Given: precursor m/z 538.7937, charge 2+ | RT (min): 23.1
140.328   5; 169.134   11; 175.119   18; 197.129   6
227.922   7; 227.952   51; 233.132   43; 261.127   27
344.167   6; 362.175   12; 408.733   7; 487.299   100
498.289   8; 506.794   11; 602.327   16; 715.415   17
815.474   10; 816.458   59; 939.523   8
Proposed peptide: M(+15.99)LTIN(+0.98)PSKR (99%)
Modified residues: oxidation on M1 and deamidation on N5
Monoisotopic mass: 1075.5696 Da
Precursor mass error: +3.0 ppm
Share of listed intensity explained: 77%
Bond coverage: 5 of 8
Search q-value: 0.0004
Order not fixed by the main ion series: M1-L2, P6-K8
Peak labels:
mz,ion
175.119,y1
487.299,y4
602.327,y5
715.415,y6
816.458,y7
408.733,y7^2+
261.127,b2
362.175,b3
197.129,b2-CH4SO
344.167,b3-H2O
233.132,a2
506.794,prec-CH4SO^2+

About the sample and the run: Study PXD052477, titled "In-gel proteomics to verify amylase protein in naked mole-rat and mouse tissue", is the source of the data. The study's record names Mus musculus and Heterocephalus glaber. The sample: extract: in-gel tryptic digest. Digestion enzyme: trypsin. Note that the data were acquired on Orbitrap Exploris 480 with HCD fragmentation.